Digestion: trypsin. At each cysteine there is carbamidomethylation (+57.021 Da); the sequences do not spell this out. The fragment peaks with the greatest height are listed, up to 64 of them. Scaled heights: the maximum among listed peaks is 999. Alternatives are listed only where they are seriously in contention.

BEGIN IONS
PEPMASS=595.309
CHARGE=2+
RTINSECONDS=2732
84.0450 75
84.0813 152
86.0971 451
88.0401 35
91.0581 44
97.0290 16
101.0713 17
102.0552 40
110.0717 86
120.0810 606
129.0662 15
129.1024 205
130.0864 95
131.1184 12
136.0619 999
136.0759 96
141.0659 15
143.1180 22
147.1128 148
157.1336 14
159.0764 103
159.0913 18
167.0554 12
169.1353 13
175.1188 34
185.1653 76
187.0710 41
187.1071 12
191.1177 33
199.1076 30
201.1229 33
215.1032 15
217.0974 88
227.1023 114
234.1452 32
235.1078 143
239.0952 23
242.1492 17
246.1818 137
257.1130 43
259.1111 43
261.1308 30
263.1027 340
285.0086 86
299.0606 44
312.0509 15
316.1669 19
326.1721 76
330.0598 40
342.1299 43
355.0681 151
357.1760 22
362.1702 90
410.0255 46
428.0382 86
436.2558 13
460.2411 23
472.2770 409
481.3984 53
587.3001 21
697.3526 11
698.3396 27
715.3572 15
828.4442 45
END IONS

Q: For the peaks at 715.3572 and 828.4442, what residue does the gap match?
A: The interval measures 113.0870 and matches leucine or isoleucine (L/I), residue mass 113.0841.

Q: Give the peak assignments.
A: E-H2O immonium = 84.0450 | K-NH3 immonium = 84.0813 | L/I immonium = 86.0971 | D immonium = 88.0401 | Q immonium = 101.0713 | E immonium = 102.0552 | F immonium = 120.0810 | y1-H2O = 129.1024 | y1-NH3 = 130.0864 | y1 = 147.1128 | DV-CO internal = 187.1071 | PE-CO internal = 199.1076 | DV internal = 215.1032 | PE internal = 227.1023 | a2 = 235.1078 | LQ internal = 242.1492 | y2 = 246.1818 | b2 = 263.1027 | PEV internal = 326.1721 | DPE internal = 342.1299 | LQD internal = 357.1760 | b3 = 362.1702 | y4 = 472.2770 | y5 = 587.3001 | y6-H2O = 697.3526 | y6-NH3 = 698.3396 | y6 = 715.3572 | y7 = 828.4442

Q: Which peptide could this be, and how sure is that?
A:
- FDVLQDPEVK, 0.99

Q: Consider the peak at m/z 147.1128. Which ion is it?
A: m/z: 147.1128 | Ion: y1 | Description: the last residue (K), charge 1+

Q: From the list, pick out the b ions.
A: b2 and b3.

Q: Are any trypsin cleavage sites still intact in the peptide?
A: Zero missed sites.

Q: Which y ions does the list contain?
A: y1, y2, y4, y5, y6 and y7.